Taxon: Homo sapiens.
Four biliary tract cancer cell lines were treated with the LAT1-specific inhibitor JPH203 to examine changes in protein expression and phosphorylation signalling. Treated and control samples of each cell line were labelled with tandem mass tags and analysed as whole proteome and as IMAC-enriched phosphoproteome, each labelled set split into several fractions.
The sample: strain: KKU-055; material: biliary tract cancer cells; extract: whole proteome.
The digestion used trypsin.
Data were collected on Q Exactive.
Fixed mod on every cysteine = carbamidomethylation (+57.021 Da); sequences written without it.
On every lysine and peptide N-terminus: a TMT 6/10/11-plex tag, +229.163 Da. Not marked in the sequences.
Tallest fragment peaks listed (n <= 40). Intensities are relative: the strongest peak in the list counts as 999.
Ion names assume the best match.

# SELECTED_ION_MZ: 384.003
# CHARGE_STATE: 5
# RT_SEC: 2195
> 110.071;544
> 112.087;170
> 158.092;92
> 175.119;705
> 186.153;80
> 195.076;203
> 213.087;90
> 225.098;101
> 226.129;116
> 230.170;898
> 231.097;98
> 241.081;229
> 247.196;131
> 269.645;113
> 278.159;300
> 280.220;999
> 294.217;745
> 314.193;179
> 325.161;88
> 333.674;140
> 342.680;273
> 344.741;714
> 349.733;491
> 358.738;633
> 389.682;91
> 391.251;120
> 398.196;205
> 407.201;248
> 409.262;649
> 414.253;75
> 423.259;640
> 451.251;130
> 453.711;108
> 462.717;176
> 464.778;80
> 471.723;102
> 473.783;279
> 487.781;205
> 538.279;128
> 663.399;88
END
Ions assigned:
  175.119 y(1) +R
  278.159 y(4)²⁺ +SHR
  342.680 y(5)²⁺ +E
  407.201 y(6)²⁺ +E
  471.723 y(7)²⁺ +E
  294.217 b(1)²⁺ +K
  358.738 b(2)²⁺ +E
  423.259 b(3)²⁺ +E
  487.781 b(4)²⁺ +E
  158.092 y(1)-NH3
  314.193 y(2)-NH3
  451.251 y(3)-NH3
  226.129 y(3)-NH3²⁺
  538.279 y(4)-NH3
  269.645 y(4)-NH3²⁺
  333.674 y(5)-H2O²⁺
  398.196 y(6)-H2O²⁺
  462.717 y(7)-H2O²⁺
  349.733 b(2)-H2O²⁺
  414.253 b(3)-H2O²⁺
  225.098 int SH
  110.071 imm. H
  112.087 imm. R-NH3
  230.170 intact tag
Candidate peptides: {"KEEEEEESHRR": 0.99}
Elemental formula: C73[13C]8H132N22[15N]2O29 | Explained intensity: 65% | Cleavages seen: 8 of 10 | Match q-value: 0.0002 | Protein match: Zinc finger protein 608 (ZNF608, Q9ULD9) | Residues: 284-294 | Species: Homo sapiens | Observed mass: 1914.979 Da